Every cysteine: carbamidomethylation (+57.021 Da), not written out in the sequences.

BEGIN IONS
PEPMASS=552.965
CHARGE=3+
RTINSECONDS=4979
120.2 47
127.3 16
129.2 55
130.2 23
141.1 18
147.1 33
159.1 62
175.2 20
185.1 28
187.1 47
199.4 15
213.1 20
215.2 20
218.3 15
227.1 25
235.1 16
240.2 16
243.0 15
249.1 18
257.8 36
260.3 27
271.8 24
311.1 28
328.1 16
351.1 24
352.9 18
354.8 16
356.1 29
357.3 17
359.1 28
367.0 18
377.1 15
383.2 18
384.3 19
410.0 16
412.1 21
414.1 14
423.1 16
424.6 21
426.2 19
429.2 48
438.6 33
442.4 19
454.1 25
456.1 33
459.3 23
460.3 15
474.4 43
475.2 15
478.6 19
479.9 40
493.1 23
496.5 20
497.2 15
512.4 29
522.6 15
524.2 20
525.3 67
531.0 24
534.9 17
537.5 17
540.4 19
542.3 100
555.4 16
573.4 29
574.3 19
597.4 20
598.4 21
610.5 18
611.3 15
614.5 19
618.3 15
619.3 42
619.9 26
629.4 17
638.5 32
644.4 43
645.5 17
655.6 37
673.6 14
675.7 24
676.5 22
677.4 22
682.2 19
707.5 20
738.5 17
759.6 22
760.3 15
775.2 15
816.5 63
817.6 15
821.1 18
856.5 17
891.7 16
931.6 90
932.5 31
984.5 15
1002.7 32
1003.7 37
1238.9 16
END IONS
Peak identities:
542.3	b6
931.6	y9
816.5	y8
159.1	a2
129.2	y1-H2O
429.2	b5
187.1	b2
644.4	y6
474.4	y4
147.1	y1
1002.7	y10
932.5	y9 M+1
573.4	y5
260.3	y2
759.6	y7
645.5	y6 M+1
817.6	y8 M+1
475.2	y4 M+1
Possible sequences:
1) DAAGNILADGDAVTLIK (very strong, 99%)
PTMs: none | Chemical formula: C71H121N19O26 | Calculated monoisotopic mass: 1655.8730 Da | Intensity explained: 30% | Neutral mass: 1655.873 Da | Stretches of unproven order: D1-A2, A3-N5, T14-L15

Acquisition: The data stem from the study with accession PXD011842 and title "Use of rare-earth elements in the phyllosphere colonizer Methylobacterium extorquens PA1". In terms of species, the sample is from Methylorubrum extorquens PA1. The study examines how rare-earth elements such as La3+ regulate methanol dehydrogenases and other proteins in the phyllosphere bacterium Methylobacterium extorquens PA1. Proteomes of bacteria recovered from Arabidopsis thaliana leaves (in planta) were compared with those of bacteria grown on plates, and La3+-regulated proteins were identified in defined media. Conditions of this sample: strain: PA1; material: bacterial cells. The protein sample was treated with trypsin for digestion. Run on Orbitrap Fusion, fragmented with HCD. Fragment tolerance: 0.5 m/z.